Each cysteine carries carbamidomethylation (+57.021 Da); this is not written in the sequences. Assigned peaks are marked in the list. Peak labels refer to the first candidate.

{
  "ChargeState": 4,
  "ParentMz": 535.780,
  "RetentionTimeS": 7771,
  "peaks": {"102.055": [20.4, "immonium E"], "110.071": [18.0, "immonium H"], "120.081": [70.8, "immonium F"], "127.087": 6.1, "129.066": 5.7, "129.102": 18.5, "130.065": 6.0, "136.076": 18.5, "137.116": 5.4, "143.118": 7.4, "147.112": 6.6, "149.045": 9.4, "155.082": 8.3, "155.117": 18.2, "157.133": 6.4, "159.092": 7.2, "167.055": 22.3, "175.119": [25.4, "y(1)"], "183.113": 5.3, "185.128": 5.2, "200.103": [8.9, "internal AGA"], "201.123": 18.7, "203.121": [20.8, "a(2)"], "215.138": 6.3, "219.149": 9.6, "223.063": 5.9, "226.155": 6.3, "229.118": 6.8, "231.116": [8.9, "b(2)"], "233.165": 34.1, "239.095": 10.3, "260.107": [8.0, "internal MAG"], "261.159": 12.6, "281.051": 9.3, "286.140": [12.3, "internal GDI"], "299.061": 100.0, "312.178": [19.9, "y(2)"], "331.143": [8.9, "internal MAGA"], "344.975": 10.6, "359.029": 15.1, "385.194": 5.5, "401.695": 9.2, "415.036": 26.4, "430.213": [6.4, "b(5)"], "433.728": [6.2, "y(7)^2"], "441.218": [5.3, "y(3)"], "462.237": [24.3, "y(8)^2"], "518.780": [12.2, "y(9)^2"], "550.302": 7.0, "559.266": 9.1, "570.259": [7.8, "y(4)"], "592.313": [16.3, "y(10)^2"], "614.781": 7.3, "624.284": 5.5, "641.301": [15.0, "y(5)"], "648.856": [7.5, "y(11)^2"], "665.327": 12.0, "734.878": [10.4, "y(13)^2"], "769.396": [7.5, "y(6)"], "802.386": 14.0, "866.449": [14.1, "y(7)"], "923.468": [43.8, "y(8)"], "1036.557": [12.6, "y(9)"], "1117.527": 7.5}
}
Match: VMAGALEGDIFIGPKAEEHR
Confidence in the match: 0.50
Lower-ranked matches: VMAGALEGDLFIGPKAEEHR (0.50)
Mass alone cannot separate the I and L versions.
Neutral mass: 2139.091 Da

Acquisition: Taxon: Homo sapiens. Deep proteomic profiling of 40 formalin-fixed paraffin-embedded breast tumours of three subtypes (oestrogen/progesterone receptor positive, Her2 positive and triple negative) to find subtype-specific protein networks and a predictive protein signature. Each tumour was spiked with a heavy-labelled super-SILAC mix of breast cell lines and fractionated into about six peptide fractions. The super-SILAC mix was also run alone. Sample conditions: material: breast tumour tissue (FFPE) spiked with super-SILAC mix. Peptides were generated by digestion with trypsin. Fragmentation by HCD.